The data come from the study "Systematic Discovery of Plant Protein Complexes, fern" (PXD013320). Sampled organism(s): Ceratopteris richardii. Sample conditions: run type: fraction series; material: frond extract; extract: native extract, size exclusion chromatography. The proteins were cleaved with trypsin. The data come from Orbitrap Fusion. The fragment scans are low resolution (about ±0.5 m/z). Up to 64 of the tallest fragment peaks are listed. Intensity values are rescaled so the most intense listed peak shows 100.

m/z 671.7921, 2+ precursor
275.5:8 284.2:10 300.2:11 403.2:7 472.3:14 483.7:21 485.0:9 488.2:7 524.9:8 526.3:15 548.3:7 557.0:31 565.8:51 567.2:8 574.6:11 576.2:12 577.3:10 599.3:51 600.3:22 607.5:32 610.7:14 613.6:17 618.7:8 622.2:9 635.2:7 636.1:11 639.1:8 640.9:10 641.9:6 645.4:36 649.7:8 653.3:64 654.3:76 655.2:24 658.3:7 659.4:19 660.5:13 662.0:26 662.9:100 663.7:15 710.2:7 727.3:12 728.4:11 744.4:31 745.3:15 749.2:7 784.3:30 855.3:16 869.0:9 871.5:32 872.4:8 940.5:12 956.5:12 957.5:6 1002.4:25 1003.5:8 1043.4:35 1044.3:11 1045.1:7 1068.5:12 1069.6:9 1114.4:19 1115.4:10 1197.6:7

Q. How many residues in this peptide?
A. 13 residues.

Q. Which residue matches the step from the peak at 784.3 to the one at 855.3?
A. Subtraction gives 71.0, which matches the residue mass of alanine (A) (71.0).

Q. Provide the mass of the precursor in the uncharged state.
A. 1341.570 Da [(m/z − 1.00728) × 2].

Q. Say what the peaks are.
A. b3 at 284.2 | y4 at 488.2 | b6 at 599.3 | b6 M+1 at 600.3 | y12++ at 607.5 | p-H2O++ at 662.9 | b7-NH3 at 710.2 | b7 at 727.3 | y7 at 744.4 | y7 M+1 at 745.3 | b8 at 784.3 | b9 at 855.3 | y9 at 1002.4 | y9 M+1 at 1003.5

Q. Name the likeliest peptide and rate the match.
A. EGPGEEQGAEPDK
Reliability: probable

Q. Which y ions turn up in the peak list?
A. y4, y7, y9 and y12.

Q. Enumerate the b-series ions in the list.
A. b3, b6, b7, b8 and b9.

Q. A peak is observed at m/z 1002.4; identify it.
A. m/z 1002.4 represents y9, namely the last 9 residues (EEQGAEPDK), charge 1+.